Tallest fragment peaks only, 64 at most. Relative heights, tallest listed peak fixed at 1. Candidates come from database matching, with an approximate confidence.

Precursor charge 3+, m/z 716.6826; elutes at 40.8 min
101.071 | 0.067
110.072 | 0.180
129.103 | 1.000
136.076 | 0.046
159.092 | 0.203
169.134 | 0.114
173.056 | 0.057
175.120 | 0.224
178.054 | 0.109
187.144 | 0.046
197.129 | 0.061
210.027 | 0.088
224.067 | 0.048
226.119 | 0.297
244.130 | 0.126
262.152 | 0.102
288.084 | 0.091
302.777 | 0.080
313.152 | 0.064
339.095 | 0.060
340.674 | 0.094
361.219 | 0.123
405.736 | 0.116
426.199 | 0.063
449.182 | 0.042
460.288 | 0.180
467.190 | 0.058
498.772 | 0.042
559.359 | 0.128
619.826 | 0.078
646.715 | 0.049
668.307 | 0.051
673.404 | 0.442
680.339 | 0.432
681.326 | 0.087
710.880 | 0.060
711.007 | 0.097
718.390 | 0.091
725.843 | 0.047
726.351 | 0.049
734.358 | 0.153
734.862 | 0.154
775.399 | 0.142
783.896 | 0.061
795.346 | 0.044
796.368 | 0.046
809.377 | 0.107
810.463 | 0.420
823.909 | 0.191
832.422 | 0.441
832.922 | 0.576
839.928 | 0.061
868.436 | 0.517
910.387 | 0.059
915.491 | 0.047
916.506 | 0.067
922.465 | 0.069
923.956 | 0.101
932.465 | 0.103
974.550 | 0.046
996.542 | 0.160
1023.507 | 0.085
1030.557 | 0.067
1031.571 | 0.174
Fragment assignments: 101.071 imm Q; 110.072 imm H; 159.092 imm W; 169.134 internal PV-CO; 175.120 y1+; 197.129 internal PV; 224.067 b3-H2O+; 244.130 internal DK; 262.152 y2+; 339.095 b4-H2O+; 361.219 y3+; 405.736 y7++; 426.199 internal PVND; 460.288 y4+; 467.190 b5-H2O+; 498.772 y8++; 559.359 y5+; 619.826 y10++; 668.307 internal PVNDNQ; 673.404 y6+; 681.326 b7+; 711.007 parent-NH3+++; 725.843 y12-NH3++; 726.351 y12-NH3++ M+1; 734.358 y12++; 734.862 y12++ M+1; 783.896 y13++; 795.346 b14++; 810.463 y7+; 823.909 y14-NH3++; 832.422 y14++; 832.922 y14++ M+1; 910.387 b9+; 996.542 y8+
Likeliest peptide: GN[Ammonia-loss]SDKPVNDNQWHNVVVSR - moderate

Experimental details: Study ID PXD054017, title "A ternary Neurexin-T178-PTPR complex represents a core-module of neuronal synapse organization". Organisms in this study: Mus musculus and Rattus norvegicus. Digestion was done with trypsin. Peptide fragmentation: HCD.